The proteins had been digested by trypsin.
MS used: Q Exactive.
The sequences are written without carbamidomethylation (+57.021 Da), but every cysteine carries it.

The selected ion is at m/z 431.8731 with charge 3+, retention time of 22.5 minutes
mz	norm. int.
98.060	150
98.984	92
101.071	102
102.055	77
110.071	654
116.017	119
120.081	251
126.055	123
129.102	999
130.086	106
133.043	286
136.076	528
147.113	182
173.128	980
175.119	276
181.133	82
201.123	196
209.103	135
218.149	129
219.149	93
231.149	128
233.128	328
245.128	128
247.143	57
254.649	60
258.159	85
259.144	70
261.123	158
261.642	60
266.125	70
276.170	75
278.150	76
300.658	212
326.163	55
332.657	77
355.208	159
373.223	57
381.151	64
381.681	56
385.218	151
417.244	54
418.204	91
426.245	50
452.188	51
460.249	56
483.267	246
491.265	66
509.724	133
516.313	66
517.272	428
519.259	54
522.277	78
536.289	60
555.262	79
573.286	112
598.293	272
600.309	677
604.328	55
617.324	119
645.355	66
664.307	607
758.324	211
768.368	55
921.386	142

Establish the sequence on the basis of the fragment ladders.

The precursor is at m/z 431.8731, its charge is 3+, and its neutral mass is 1292.597 Da.

y series, read from the C-terminus, starting from water plus a proton (19.018):
y1 147.113: +128.095 = K
y2 218.149: +71.036 = A
y3 355.208: +137.059 = H
y4 426.245: +71.037 = A
y5 483.267: +57.022 = G
y6 598.293: +115.026 = D
y7 758.324: +160.031 = C(+57.02)
y8 921.386: +163.062 = Y
From the final y ion to the full peptide (MH+): 372.22 = residues not identified by this step

The b-ion series, read from the N-terminus, with a start of 1.007 (one proton):
b2 276.170: +275.163 = a mass that would fit F + K
b3 373.223: +97.053 = P
b4 536.289: +163.066 = Y

Result: [275.163 Da]PYCDGAHAK, incomplete where a mass is shown.

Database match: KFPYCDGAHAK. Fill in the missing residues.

275.163 = KF (calculated 275.163)
The peptide's calculated mass is 1292.597 Da.

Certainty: 0.99
Fragment annotation: H immonium at 110.071; F immonium at 120.081; y1-H2O at 129.102; y1-NH3 at 130.086; C(cam) immonium at 133.043; Y immonium at 136.076; y1 at 147.113; y2-NH3 at 201.123; y2 at 218.149; b2-H2O at 258.159; b2-NH3 at 259.144; internal GAH at 266.125; b2 at 276.170; y3 at 355.208; b3 at 373.223; internal DGAH at 381.151; y4 at 426.245; y8-H2O²⁺ at 452.188; y5 at 483.267; y9²⁺ at 509.724; b4-NH3 at 519.259; b4 at 536.289; y6 at 598.293; y7 at 758.324; y8 at 921.386